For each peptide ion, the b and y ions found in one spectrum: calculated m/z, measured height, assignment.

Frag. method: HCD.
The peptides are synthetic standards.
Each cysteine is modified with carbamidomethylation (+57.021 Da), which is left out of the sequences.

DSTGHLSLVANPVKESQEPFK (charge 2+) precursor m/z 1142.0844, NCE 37
147.113|16 y1
294.181|28 y2
361.135|2 b4
391.234|72 y3
498.194|100 b5
520.277|10 y4
548.275|2 b11++
596.801|2 b12++
611.278|59 b6
648.335|4 y5
698.310|48 b7
735.367|24 y6
811.394|30 b8
864.410|17 y7
910.463|30 b9
981.500|18 b10
992.505|20 y8
1091.573|2 y9
1095.543|17 b11
1188.626|28 y10
1291.664|4 b13
1302.669|8 y11
1373.706|13 y12
1472.774|8 y13
1585.858|5 y14
1672.891|8 y15
1785.974|3 y16

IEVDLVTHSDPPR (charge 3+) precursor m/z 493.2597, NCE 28
175.119|7 y1
243.134|48 b2
342.202|3 b3
354.675|3 y6++
369.224|100 y3
405.199|8 y7++
454.733|7 y8++
457.229|4 b4
484.251|1 y4
511.275|16 y9++
568.788|27 y10++
571.283|10 y5
618.323|73 y11++
682.844|39 y12++
708.342|9 y6
809.390|18 y7
908.458|5 y8

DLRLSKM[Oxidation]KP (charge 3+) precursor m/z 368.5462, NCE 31
116.071|100 y1
193.113|8 b3++
229.118|5 b2
244.166|11 y2
260.152|3 y4++
293.171|2 b5++
303.668|4 y5++
357.219|9 b6++
385.219|53 b3
391.201|11 y3
430.737|3 b7++
438.260|9 y7++
494.784|13 b8++
498.303|14 b4
519.296|10 y4
585.336|15 b5
606.328|3 y5
713.430|32 b6
860.466|3 b7

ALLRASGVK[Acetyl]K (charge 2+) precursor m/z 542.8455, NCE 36
147.113|50 y1
185.128|10 b2
298.213|1 b3
317.218|76 y2
416.287|3 y3
450.785|6 y8++
454.314|11 b4
473.308|4 y4
507.327|4 y9++
525.351|3 b5
560.340|5 y5
612.383|6 b6
631.377|9 y6
669.404|41 b7
768.473|100 b8
787.478|5 y7
900.562|14 y8
938.578|53 b9

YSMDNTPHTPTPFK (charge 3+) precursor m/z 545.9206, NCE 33
147.113|58 y1
251.103|73 b2
294.181|19 y2
391.234|98 y3
414.224|15 y7++
462.751|44 y8++
492.282|8 y4
513.274|7 y9++
570.296|22 y10++
589.334|64 y5
627.809|46 y11++
690.382|39 y6
693.330|61 y12++
736.846|59 y13++
827.441|15 y7
924.494|100 y8
1025.542|8 y9
1047.420|2 b9
1139.584|7 y10
1254.611|12 y11

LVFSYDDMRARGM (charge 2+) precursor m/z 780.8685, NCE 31
150.058|5 y1
213.160|65 b2
360.228|12 b3
361.183|100 y6++
418.697|92 y7++
434.218|15 y4
447.260|6 b4
476.210|9 y8++
590.319|6 y5
601.258|17 y10++
674.792|46 y11++
677.832|25 b11++
706.343|8 b12++
721.360|60 y6
724.326|27 y12++
725.350|9 b6
836.387|18 y7
840.377|13 b7
1201.509|6 y10
1348.577|7 y11

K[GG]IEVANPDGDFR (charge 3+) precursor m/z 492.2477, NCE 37
175.119|12 y1
322.187|100 y2
353.661|19 y6++
356.229|7 b2
437.214|2 y3
485.272|19 b3
494.236|35 y4
584.340|15 b4
609.263|40 y5
655.377|11 b5
706.315|38 y6
769.420|2 b6
820.358|2 y7

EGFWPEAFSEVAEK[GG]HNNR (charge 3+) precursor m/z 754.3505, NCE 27
175.119|2 y1
187.071|6 b2
334.140|12 b3
403.205|2 y3
520.219|6 b4
540.264|4 y4
541.279|2 y8++
649.316|3 y10++
722.850|5 y11++
758.369|10 y12++
782.402|3 y5
822.890|6 y13++
871.416|100 y14++
911.444|3 y6
964.456|13 y15++
982.481|7 y7
1081.550|4 y8
1210.592|2 y9
1297.624|3 y10
1444.693|1 y11

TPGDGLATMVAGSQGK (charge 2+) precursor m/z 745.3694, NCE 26
199.108|17 b2
204.134|17 y2
371.156|25 b4
476.246|25 y5
541.262|25 b6
547.283|42 y6
612.299|17 b7
646.352|25 y7
694.846|100 y15++
777.392|25 y8
844.387|8 b9
878.440|50 y9
943.455|17 b10
949.477|75 y10
1062.561|8 y11
1119.583|25 y12
1291.631|25 y14

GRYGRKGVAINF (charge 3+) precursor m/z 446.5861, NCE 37
166.086|58 y1
189.100|2 b3++
214.130|10 b2
280.129|6 y2
295.662|3 b5++
359.709|3 b6++
377.193|3 b3
388.220|8 b7++
393.213|1 y3
434.215|2 b4
437.754|27 b8++
473.272|100 b9++
481.283|4 y9++
529.815|23 b10++
586.836|52 b11++
590.316|12 b5
945.538|4 b9

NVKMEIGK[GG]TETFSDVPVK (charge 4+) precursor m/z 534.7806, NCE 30
147.113|39 y1
246.181|7 y2
322.684|8 y6++
342.214|18 b3
343.234|100 y3
396.219|11 y7++
442.302|34 y4
473.254|15 b4
557.329|33 y5
602.297|50 b5
622.819|6 b10++
644.361|83 y6
673.343|18 b11++
715.381|26 b6
791.430|18 y7
892.477|9 y8
1014.540|7 b8
1122.568|9 y10

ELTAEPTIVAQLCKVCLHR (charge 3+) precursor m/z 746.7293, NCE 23
243.134|10 b2
344.182|2 b3
415.219|2 b4
544.261|6 b5
692.371|4 y11++
847.963|100 y14++
912.485|22 y15++
948.003|16 y16++
998.527|29 y17++